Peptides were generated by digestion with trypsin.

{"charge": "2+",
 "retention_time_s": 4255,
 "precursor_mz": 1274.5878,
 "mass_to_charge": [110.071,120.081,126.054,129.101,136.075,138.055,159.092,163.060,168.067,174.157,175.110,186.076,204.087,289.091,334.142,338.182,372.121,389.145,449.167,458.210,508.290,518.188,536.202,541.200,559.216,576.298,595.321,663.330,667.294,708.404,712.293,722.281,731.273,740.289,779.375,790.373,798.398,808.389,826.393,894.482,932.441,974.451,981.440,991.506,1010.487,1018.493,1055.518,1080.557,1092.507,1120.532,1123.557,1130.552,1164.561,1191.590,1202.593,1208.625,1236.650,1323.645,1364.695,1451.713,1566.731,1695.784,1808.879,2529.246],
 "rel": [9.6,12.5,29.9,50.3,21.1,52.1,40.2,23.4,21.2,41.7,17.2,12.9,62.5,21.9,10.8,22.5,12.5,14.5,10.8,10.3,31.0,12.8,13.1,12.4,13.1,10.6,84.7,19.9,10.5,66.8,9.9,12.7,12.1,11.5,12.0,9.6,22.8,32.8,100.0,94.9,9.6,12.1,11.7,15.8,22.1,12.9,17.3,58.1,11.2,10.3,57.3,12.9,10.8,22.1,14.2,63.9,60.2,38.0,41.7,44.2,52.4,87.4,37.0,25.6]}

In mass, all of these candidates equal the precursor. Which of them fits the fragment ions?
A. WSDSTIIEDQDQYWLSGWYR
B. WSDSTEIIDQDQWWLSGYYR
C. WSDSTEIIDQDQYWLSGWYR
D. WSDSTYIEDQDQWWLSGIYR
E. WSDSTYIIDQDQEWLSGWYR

Option D.

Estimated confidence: 0.90
Identified fragments:
894.482	y7
1695.784	y13
595.321	y5
708.404	y6
1208.625	y9
1080.557	y8
1566.731	y12
1451.713	y11
159.092	Imm-W
1323.645	y10
1808.879	y14
508.290	y4
338.182	y2
1191.590	y9-17
136.075	Imm-Y
389.145	b3
559.216	b5-18
722.281	b6-18
740.289	b6
712.293	a6